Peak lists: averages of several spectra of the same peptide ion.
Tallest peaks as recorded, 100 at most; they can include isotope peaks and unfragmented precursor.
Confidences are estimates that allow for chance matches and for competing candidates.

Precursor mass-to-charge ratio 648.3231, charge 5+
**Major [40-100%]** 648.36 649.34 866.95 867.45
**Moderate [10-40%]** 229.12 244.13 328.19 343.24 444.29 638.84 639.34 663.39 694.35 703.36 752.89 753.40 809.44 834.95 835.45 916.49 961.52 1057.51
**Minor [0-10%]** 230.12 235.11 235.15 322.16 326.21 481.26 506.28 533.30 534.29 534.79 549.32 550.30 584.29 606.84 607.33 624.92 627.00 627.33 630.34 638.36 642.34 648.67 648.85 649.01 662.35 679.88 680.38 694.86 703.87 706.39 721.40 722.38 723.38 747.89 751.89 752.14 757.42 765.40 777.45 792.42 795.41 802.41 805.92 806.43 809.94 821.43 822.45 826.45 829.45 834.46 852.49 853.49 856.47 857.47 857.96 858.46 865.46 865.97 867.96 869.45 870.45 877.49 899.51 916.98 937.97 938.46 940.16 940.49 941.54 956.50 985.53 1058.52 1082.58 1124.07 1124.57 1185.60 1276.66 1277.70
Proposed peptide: AYWNNLKTPFKLEFYHQGMYFDTPVK [0.90]
PTMs: none | Molecular formula: C156H217N35O39S | Share of listed intensity explained: 10% | Bonds covered: 9 of 25 | Taxon: Escherichia coli | Order taken from the database: A1-Y2, W3-T8, P9-K11, L12-H16, G18-M19, F21-D22, P24-K26
Peak labels: 229.12 y2-NH3, 235.11 b2, 326.21 y3-NH3, 343.24 y3, 444.29 y4, 706.39 y6, 869.45 y7, 870.45 y7 M+1, 937.97 y15^2, 1057.51 y9, 1058.52 y9 M+1, 1124.07 y18^2, 1185.60 y10

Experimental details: Species of origin: Escherichia coli. Ions fragmented via HCD. Fragments were measured at unit resolution, so match them within 0.5 m/z.